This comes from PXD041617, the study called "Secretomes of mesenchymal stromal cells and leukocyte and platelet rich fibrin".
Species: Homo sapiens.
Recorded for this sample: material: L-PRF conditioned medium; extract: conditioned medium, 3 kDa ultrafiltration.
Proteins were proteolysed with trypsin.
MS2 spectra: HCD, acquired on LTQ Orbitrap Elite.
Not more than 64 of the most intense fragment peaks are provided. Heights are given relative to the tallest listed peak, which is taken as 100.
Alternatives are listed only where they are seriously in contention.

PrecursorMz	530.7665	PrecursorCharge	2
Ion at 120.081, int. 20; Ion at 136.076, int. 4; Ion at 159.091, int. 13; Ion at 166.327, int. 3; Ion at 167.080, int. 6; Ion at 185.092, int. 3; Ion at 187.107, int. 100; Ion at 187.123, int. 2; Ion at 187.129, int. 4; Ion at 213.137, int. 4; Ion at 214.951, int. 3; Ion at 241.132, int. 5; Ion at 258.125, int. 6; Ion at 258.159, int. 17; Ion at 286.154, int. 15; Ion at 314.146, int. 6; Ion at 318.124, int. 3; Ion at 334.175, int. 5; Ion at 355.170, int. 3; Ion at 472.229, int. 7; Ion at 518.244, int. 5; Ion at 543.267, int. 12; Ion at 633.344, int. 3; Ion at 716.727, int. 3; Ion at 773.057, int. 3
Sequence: WVWAPSFPA - 98%
Modifications: none
Calculated monoisotopic mass: 1059.5178 Da
Precursor error: +0.6 ppm
Matched intensity: 80%
Source protein: Megakaryocyte and platelet inhibitory receptor G6b (MPIG6B, O95866)
Organism: Homo sapiens
Observed mass: 1059.518 Da
Annotated peaks:
Ion at 120.081, int. 20 immonium F; Ion at 136.076, int. 4 ?; Ion at 159.091, int. 13 immonium W; Ion at 166.327, int. 3 ?; Ion at 167.080, int. 6 internal-PS-H2O; Ion at 185.092, int. 3 internal-PS; Ion at 187.107, int. 100 y2; Ion at 187.123, int. 2 ?; Ion at 187.129, int. 4 ?; Ion at 213.137, int. 4 ?; Ion at 214.951, int. 3 ?; Ion at 241.132, int. 5 ?; Ion at 258.125, int. 6 internal-WA; Ion at 258.159, int. 17 a2; Ion at 286.154, int. 15 b2; Ion at 314.146, int. 6 ?; Ion at 318.124, int. 3 ?; Ion at 334.175, int. 5 y3; Ion at 355.170, int. 3 ?; Ion at 472.229, int. 7 b3; Ion at 518.244, int. 5 ?; Ion at 543.267, int. 12 b4; Ion at 633.344, int. 3 ?; Ion at 716.727, int. 3 ?; Ion at 773.057, int. 3 ?